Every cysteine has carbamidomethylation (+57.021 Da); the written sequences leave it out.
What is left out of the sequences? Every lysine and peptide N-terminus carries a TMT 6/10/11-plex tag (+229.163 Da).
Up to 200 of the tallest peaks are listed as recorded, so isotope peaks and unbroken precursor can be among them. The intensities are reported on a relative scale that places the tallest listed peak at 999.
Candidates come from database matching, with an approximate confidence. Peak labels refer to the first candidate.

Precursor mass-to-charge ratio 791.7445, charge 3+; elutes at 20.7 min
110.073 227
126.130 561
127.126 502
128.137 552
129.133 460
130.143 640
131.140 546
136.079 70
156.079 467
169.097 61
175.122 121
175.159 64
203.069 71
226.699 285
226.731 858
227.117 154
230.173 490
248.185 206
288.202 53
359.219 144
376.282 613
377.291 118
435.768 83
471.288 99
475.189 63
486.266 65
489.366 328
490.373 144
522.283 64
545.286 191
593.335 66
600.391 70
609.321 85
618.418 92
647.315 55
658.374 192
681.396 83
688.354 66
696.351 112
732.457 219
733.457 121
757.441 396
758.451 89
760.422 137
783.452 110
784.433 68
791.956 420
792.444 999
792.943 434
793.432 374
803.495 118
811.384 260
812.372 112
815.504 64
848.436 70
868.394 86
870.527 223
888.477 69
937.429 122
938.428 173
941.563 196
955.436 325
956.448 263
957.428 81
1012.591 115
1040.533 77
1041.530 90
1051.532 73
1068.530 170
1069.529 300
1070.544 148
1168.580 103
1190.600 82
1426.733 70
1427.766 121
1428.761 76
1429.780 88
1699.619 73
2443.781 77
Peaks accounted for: 376.282 [y1]; 489.366 [y2]; 618.418 [y3]; 732.457 [y4]; 803.495 [y5]; 359.219 [b1]; 522.283 [b2]; 609.321 [b3]; 696.351 [b4]; 811.384 [b5]; 868.394 [b6]; 955.436 [b7]; 1068.530 [b8]; 600.391 [y3-H2O]; 937.429 [b7-H2O]; 1040.533 [a8]; 136.079 [imm(Y)]; 230.173 [tag ion]; 126.130 [tag reporter]; 127.126 [tag reporter]; 128.137 [tag reporter]; 129.133 [tag reporter]; 130.143 [tag reporter]; 131.140 [tag reporter]; 377.291 [y1 iso1]; 490.373 [y2 iso1]; 733.457 [y4 iso1]; 956.448 [b7 iso1]; 1041.530 [a8 iso1]
Rank 1: EYSSN(deam)GSLVSDSNANEIK
Est. probability: 0.99
Modifications: deamidation on N5; Elemental formula: C94[13C]8H163N23[15N]2O39; Calculated monoisotopic mass: 2372.1749 Da; Error: +15.5 ppm; Matched intensity: 46%; Cleavages seen: 13 of 17; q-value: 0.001; Order not shown by the fragments: V9-N13

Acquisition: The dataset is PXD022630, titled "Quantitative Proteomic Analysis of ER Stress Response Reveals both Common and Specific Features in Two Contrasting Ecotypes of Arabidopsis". The sample was taken from Arabidopsis thaliana. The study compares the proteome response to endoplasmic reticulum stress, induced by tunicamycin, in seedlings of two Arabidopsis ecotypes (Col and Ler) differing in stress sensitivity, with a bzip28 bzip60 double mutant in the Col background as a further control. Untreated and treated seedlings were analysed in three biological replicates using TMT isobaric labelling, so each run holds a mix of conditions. Sample conditions: material: whole seedlings. Protease: trypsin. Run on Q Exactive, fragmented with HCD.